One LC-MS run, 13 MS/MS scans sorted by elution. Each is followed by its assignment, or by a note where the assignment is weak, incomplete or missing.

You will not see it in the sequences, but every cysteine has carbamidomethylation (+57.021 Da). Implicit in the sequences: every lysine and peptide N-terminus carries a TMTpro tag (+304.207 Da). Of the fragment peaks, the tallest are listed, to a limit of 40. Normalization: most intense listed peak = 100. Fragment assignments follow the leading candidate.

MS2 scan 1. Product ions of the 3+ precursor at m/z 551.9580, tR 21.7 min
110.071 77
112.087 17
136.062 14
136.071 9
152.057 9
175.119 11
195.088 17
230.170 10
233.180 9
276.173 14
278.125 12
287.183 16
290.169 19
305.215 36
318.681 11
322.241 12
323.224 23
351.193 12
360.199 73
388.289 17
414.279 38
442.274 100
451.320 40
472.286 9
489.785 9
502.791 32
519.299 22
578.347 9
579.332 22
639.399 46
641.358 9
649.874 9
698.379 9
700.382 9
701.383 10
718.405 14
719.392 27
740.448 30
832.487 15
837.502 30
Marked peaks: 451.320 -> y1 | 639.399 -> y3 | 740.448 -> y4 | 837.502 -> y5 | 442.274 -> b1 | 579.332 -> b2 | 290.169 -> b2^2 | 318.681 -> b3^2 | 719.392 -> b4-H3PO4 | 360.199 -> b4-H3PO4^2 | 414.279 -> a1 | 519.299 -> prec-H3PO4^3 | 195.088 -> int. HG | 110.071 -> imm(H) | 305.215 -> intact tag
Candidate: HHGT[+79.9663]PTSTK, secure
Formula: C56[13C]14H115N16[15N]4O23P
Matched intensity: 65%
Precursor neutral mass: 1652.852 Da

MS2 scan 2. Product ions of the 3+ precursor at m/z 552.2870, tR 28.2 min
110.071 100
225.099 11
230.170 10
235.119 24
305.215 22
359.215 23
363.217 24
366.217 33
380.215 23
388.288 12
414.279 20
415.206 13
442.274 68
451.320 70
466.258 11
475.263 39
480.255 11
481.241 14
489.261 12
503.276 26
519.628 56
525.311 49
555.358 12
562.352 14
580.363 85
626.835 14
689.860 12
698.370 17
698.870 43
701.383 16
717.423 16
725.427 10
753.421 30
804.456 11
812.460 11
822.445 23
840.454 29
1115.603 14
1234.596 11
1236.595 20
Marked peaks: 451.320 -> y1 | 580.363 -> y2 | 717.423 -> y3 | 359.215 -> y3^2 | 804.456 -> y4 | 442.274 -> b1 | 555.358 -> b2 | 562.352 -> y2-H2O | 1115.603 -> y7-H3PO4 | 753.421 -> b4-H3PO4 | 840.454 -> b5-H3PO4 | 489.261 -> b6-H3PO4^2 | 414.279 -> a1 | 519.628 -> prec-H3PO4^3 | 225.099 -> int. SH | 110.071 -> imm(H) | 305.215 -> intact tag
Candidate: HIS[+79.9663]ESHEK, probable
Formula: C56[13C]14H114N15[15N]4O24P
Matched intensity: 56%
Precursor neutral mass: 1653.839 Da

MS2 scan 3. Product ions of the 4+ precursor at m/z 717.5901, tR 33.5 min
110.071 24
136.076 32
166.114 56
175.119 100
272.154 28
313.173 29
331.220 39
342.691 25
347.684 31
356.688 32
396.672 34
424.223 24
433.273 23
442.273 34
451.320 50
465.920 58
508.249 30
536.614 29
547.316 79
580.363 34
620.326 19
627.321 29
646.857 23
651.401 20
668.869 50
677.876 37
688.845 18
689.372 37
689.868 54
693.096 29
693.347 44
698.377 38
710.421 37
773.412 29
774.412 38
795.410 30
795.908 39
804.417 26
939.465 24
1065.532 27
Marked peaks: 175.119 -> y1 | 331.220 -> y2 | 166.114 -> y2^2 | 272.154 -> y4^2 | 698.377 -> y12^2 | 465.920 -> y12^3 | 804.417 -> y14^2 | 536.614 -> y14^3 | 442.273 -> b1 | 689.372 -> y12-H2O^2 | 689.868 -> y12-NH3^2 | 795.410 -> y14-H2O^2 | 795.908 -> y14-NH3^2 | 939.465 -> y17-NH3^2 | 313.173 -> b4-H3PO4^2 | 356.688 -> b5-H3PO4^2 | 396.672 -> b5-H2O^2 | 693.096 -> prec-H3PO4^4 | 110.071 -> imm(H) | 136.076 -> imm(Y) | 693.347 -> prec-H3PO4^4 iso1
Candidate: HGS[+79.9663]GSYGTEPDARPASQLEPDRR, favoured / HGSGS[+79.9663]YGTEPDARPASQLEPDRR, outside chance
Positional isomers that this scan does not fully resolve.
Precursor neutral mass: 2866.331 Da

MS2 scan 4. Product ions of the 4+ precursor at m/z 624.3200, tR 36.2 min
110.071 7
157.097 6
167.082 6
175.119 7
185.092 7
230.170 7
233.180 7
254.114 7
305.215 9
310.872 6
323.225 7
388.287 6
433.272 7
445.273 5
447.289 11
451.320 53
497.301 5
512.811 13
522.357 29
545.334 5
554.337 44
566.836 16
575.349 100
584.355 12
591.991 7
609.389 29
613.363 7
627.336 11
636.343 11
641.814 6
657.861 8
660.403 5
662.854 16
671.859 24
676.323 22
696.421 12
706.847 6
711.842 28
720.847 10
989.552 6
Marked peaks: 451.320 -> y1 | 522.357 -> y2 | 609.389 -> y3 | 696.421 -> y4 | 641.814 -> b5^2 | 720.847 -> b7^2 | 447.289 -> b3-H3PO4^2 | 512.811 -> b4-H3PO4^2 | 636.343 -> b6-H3PO4^2 | 676.323 -> b6-H2O^2 | 671.859 -> b7-H3PO4^2 | 711.842 -> b7-H2O^2 | 157.097 -> int. PS-CO | 167.082 -> int. PS-H2O | 185.092 -> int. PS | 305.215 -> intact tag
Candidate: KSS[+79.9663]MCSAPSSSSSAK, uncertain / KS[+79.9663]SMCSAPSSSSSAK, uncertain
Positional isomers that this scan does not fully resolve.
Precursor neutral mass: 2493.251 Da

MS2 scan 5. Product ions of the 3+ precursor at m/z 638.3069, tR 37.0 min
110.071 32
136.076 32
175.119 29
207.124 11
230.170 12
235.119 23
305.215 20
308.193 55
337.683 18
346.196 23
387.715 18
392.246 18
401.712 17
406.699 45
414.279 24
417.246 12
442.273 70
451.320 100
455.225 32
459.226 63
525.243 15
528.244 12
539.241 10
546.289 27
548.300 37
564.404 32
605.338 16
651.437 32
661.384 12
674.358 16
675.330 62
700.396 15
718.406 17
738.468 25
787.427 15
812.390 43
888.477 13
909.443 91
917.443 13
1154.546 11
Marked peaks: 175.119 -> y1 | 417.246 -> y3 | 546.289 -> y4 | 675.330 -> y5 | 812.390 -> y6 | 406.699 -> y6^2 | 909.443 -> y7 | 455.225 -> y7^2 | 1154.546 -> y10 | 392.246 -> b1 | 548.300 -> b3-H3PO4 | 661.384 -> b4-H3PO4 | 718.406 -> b5-H3PO4 | 207.124 -> int. PH-CO | 235.119 -> int. PH | 110.071 -> imm(H) | 305.215 -> intact tag
Candidate: SS[+79.9663]SLGSTPHEELER, uncertain / SSS[+79.9663]LGSTPHEELER, uncertain
Positional isomers that this scan does not fully resolve.
Precursor neutral mass: 1911.899 Da

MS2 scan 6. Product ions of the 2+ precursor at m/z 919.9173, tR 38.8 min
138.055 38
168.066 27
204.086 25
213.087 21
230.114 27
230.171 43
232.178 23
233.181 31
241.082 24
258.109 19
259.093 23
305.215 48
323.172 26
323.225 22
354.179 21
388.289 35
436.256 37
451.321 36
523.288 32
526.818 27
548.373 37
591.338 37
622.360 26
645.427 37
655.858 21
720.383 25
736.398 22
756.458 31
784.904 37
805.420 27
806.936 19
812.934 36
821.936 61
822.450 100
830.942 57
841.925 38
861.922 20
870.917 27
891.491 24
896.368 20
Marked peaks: 451.321 -> y1 | 436.256 -> b1 | 523.288 -> b2 | 622.360 -> b3 | 736.398 -> b4 | 805.420 -> b5-H3PO4 | 305.215 -> intact tag
Candidate: MSVNS[+79.9663]GSSSS[+79.9663]K, outside chance / MSVNS[+79.9663]GSS[+79.9663]SSK, outside chance / MSVNS[+79.9663]GSSS[+79.9663]SK, outside chance / MSVNS[+79.9663]GS[+79.9663]SSSK, outside chance
Positional isomers that this scan does not fully resolve.
Precursor neutral mass: 1837.820 Da

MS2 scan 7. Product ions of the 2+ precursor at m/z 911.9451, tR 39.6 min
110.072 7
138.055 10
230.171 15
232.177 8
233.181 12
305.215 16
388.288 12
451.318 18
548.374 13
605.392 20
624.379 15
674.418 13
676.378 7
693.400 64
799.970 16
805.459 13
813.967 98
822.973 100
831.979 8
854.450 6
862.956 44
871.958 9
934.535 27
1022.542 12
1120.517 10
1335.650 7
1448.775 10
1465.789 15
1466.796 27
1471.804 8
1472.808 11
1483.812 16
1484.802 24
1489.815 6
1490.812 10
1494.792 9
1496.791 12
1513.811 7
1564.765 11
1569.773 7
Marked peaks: 451.318 -> y1 | 548.374 -> y2 | 605.392 -> y3 | 624.379 -> b2 | 674.418 -> y4-H3PO4 | 934.535 -> y6-H3PO4 | 693.400 -> b3-H3PO4 | 1120.517 -> b6-H3PO4 | 862.956 -> prec-H3PO4^2 | 305.215 -> intact tag
Candidate: YRS[+79.9663]PYS[+79.9663]GPK, secure
Formula: C64[13C]14H123N15[15N]4O26P2
Matched intensity: 32%
Precursor neutral mass: 1821.876 Da

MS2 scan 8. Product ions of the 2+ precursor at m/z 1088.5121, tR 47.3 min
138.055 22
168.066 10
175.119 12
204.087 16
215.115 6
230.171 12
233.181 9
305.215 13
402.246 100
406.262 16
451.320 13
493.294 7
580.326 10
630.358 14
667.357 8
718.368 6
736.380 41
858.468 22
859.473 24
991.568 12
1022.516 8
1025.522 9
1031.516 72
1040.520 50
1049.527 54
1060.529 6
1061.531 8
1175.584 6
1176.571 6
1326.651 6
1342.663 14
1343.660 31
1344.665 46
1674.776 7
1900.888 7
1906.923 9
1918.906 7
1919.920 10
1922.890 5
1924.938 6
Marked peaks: 175.119 -> y1 | 402.246 -> y4 | 630.358 -> y6 | 858.468 -> y8 | 1060.529 -> y10 | 1342.663 -> y13 | 406.262 -> b1 | 493.294 -> b2 | 580.326 -> b3 | 667.357 -> b4 | 215.115 -> y2-NH3 | 736.380 -> b5-H3PO4 | 305.215 -> intact tag | 859.473 -> y8 iso1
Candidate: TSSSS[+79.9663]PANSDVEIDGIGR, secure
Formula: C79[13C]7H144N23[15N]2O38P
Matched intensity: 40%
Precursor neutral mass: 2175.010 Da

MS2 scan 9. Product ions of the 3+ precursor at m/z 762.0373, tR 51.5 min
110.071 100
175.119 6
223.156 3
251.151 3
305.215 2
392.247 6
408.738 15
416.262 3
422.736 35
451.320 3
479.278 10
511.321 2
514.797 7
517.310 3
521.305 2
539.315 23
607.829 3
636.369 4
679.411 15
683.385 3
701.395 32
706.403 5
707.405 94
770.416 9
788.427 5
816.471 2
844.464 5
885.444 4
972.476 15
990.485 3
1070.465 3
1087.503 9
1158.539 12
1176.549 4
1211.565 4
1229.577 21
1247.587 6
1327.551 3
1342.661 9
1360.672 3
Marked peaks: 175.119 -> y1 | 416.262 -> y3 | 517.310 -> y4 | 701.395 -> y6 | 1327.551 -> y12 | 392.247 -> b1 | 539.315 -> b2 | 636.369 -> b3 | 707.405 -> b4 | 844.464 -> b5 | 422.736 -> b5^2 | 479.278 -> b6^2 | 514.797 -> b7^2 | 607.829 -> b9^2 | 683.385 -> y6-H2O | 770.416 -> y7-H3PO4 | 885.444 -> y8-H3PO4 | 972.476 -> y9-H3PO4 | 1087.503 -> y10-H3PO4 | 1158.539 -> y11-H3PO4 | 1229.577 -> y12-H3PO4 | 1342.661 -> y13-H3PO4 | 521.305 -> b2-H2O | 511.321 -> a2 | 679.411 -> a4 | 816.471 -> a5 | 223.156 -> int. HL-CO | 251.151 -> int. HL | 110.071 -> imm(H) | 305.215 -> intact tag
Candidate: SFPAHLAADSDS[+79.9663]PSTQLR, favoured / SFPAHLAADS[+79.9663]DSPSTQLR, outside chance
Positional isomers that this scan does not fully resolve.
Precursor neutral mass: 2283.090 Da

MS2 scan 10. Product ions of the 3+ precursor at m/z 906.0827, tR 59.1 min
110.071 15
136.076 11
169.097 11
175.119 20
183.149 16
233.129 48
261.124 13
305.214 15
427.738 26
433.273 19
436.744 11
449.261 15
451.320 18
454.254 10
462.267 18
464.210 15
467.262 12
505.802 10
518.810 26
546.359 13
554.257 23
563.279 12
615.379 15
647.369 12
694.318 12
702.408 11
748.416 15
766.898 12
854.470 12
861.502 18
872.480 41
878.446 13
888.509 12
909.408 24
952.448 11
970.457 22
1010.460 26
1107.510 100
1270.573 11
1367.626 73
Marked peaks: 175.119 -> y1 | 464.210 -> y4 | 563.279 -> y5 | 694.318 -> y6 | 909.408 -> y8 | 1010.460 -> y9 | 1107.510 -> y10 | 554.257 -> y10^2 | 1270.573 -> y11 | 1367.626 -> y12 | 433.273 -> b1 | 546.359 -> b2 | 615.379 -> b3-H3PO4 | 702.408 -> b4-H3PO4 | 970.457 -> b6-H3PO4 | 169.097 -> int. AP | 233.129 -> int. PY-CO | 261.124 -> int. PY | 136.076 -> imm(Y) | 305.214 -> intact tag
Candidate: QLS[+79.9663]STS[+79.9663]PLAPYPTSQMVSSDR, uncertain / QLSS[+79.9663]TS[+79.9663]PLAPYPTSQMVSSDR, outside chance / QLS[+79.9663]ST[+79.9663]SPLAPYPTSQMVSSDR, outside chance / QLSST[+79.9663]S[+79.9663]PLAPYPTSQMVSSDR, outside chance
Positional isomers that this scan does not fully resolve.
Precursor neutral mass: 2715.226 Da

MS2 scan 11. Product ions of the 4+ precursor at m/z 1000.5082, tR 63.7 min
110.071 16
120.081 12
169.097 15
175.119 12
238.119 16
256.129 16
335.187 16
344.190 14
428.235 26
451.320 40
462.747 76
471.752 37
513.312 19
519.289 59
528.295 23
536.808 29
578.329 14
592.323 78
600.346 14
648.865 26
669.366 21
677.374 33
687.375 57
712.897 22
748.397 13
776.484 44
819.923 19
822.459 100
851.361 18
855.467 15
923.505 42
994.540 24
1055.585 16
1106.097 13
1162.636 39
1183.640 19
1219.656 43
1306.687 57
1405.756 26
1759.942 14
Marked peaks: 175.119 -> y1 | 822.459 -> y7 | 923.505 -> y8 | 994.540 -> y9 | 1162.636 -> y11 | 1219.656 -> y12 | 1306.687 -> y13 | 1405.756 -> y14 | 1759.942 -> y18 | 513.312 -> b2 | 600.346 -> b3 | 687.375 -> b4 | 344.190 -> b4^2 | 855.467 -> b6 | 428.235 -> b6^2 | 471.752 -> b7^2 | 1055.585 -> b8 | 528.295 -> b8^2 | 1183.640 -> b9 | 592.323 -> b9^2 | 648.865 -> b10^2 | 677.374 -> b11^2 | 712.897 -> b12^2 | 1106.097 -> y23-H3PO4^2 | 669.366 -> b4-H2O | 335.187 -> b4-H2O^2 | 462.747 -> b7-H2O^2 | 519.289 -> b8-H2O^2 | 169.097 -> int. PA | 238.119 -> int. SPA-H2O | 256.129 -> int. SPA | 110.071 -> imm(H)
Candidate: AHSSPASLQLGAVS[+79.9663]PGTLT[+79.9663]PTGVVSGPAATPTAQHLR, favoured / AHSSPASLQLGAVS[+79.9663]PGT[+79.9663]LTPTGVVSGPAATPTAQHLR, outside chance
Positional isomers that this scan does not fully resolve.
Precursor neutral mass: 3998.004 Da

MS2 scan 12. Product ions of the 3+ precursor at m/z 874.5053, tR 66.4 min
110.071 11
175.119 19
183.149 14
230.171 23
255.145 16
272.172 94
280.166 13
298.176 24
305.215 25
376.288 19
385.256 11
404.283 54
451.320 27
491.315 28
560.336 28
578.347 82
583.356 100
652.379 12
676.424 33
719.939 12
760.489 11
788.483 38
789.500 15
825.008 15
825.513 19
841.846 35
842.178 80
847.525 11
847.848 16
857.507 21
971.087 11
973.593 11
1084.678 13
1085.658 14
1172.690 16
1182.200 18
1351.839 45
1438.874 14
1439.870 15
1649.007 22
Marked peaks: 175.119 -> y1 | 272.172 -> y2 | 385.256 -> y3 | 583.356 -> y5 | 404.283 -> b1 | 491.315 -> b2 | 578.347 -> b3 | 788.483 -> b5 | 1085.658 -> b8 | 1172.690 -> b9 | 255.145 -> y2-NH3 | 652.379 -> y6-H3PO4 | 1084.678 -> y7-H3PO4 | 1351.839 -> y10-H3PO4 | 676.424 -> y10-H3PO4^2 | 1438.874 -> y11-H3PO4 | 719.939 -> y11-H3PO4^2 | 1649.007 -> y13-H3PO4 | 825.008 -> y13-H3PO4^2 | 973.593 -> y16-H3PO4^2 | 560.336 -> b3-H2O | 857.507 -> b6-H2O | 971.087 -> b14-H3PO4^2 | 376.288 -> a1 | 760.489 -> a5 | 841.846 -> prec-H3PO4^3 | 280.166 -> int. SPL-H2O | 298.176 -> int. SPL | 305.215 -> intact tag | 825.513 -> y13-H3PO4^2 iso1 | 842.178 -> prec-H3PO4^3 iso1 | 1439.870 -> y11-H3PO4 iso1
Candidate: VSSPLSPLSPGIKS[+79.9663]PTIPR, secure
Formula: C103[13C]14H200N25[15N]4O35P
Matched intensity: 88%
Precursor neutral mass: 2620.494 Da

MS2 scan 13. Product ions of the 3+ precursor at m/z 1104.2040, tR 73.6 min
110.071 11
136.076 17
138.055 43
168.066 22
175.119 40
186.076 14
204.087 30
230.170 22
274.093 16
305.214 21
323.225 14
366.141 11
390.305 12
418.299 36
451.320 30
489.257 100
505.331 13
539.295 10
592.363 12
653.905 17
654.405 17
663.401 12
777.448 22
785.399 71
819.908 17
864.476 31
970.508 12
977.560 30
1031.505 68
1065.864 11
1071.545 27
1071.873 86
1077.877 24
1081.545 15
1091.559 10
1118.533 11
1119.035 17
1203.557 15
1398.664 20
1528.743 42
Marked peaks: 175.119 -> y1 | 489.257 -> y3 | 1031.505 -> y8 | 1203.557 -> y10 | 785.399 -> y13^2 | 418.299 -> b1 | 505.331 -> b2 | 592.363 -> b3 | 663.401 -> b4 | 777.448 -> b5 | 864.476 -> b6 | 977.560 -> b7 | 819.908 -> y14-H3PO4^2 | 1118.533 -> y20-H3PO4^2 | 1091.559 -> b19-H3PO4^2 | 390.305 -> a1 | 1071.545 -> prec-H3PO4^3 | 539.295 -> int. PRLGD | 305.214 -> intact tag | 1071.873 -> prec-H3PO4^3 iso1 | 1119.035 -> y20-H3PO4^2 iso1
Candidate: LSSANSLPAGEQDS[+79.9663]PRLGDAGWLDWQR, secure
Formula: C134[13C]7H218N39[15N]2O49P
Matched intensity: 63%
Precursor neutral mass: 3309.590 Da

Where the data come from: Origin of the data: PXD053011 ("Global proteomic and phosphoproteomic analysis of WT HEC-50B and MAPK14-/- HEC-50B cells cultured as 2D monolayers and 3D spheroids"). The sample was taken from Homo sapiens. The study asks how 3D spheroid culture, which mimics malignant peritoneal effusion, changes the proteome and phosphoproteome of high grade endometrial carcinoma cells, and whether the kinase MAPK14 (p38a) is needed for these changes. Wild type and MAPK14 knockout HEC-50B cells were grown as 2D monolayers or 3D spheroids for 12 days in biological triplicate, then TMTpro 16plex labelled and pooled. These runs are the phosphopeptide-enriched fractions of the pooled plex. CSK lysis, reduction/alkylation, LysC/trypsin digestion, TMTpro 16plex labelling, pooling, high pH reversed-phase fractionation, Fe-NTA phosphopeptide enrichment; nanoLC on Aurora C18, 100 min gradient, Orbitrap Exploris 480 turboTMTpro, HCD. Sample details: strain: HEC-50B; material: cells; time: 12 days culture; extract: phosphopeptides (Fe-NTA enrichment); mixed conditions: wild type and MAPK14 knockout, 2D monolayer and 3D spheroid; fraction: 3. Protein cleavage by trypsin. Spectra were recorded on Orbitrap Exploris 480 using HCD fragmentation.